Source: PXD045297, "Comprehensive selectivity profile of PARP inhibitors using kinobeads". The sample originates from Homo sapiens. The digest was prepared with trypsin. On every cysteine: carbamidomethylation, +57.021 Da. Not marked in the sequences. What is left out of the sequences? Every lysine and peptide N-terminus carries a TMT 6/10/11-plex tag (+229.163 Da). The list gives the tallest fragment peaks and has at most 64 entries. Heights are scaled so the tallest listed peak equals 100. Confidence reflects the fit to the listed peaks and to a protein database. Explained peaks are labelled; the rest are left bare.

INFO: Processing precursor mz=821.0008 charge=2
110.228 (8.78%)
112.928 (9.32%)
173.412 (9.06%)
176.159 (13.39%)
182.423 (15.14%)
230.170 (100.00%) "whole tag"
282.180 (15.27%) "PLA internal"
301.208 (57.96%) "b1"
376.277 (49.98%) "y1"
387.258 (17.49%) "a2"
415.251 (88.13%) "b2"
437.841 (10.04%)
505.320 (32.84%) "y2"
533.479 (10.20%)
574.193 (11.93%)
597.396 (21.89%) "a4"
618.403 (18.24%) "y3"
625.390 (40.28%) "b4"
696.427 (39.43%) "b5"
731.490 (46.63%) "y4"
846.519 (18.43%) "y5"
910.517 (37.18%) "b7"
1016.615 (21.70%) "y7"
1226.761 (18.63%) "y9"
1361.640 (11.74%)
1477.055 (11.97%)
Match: ANPLAVDLLEK, 99%
PTMs: only the fixed ones; Calculated mass: 1639.9915 Da; Intensity explained: 85%; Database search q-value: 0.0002; From protein: Mitogen-activated protein kinase 14 (MAPK14, Q16539); Location: 277-287; Termini: one end was not made by the enzyme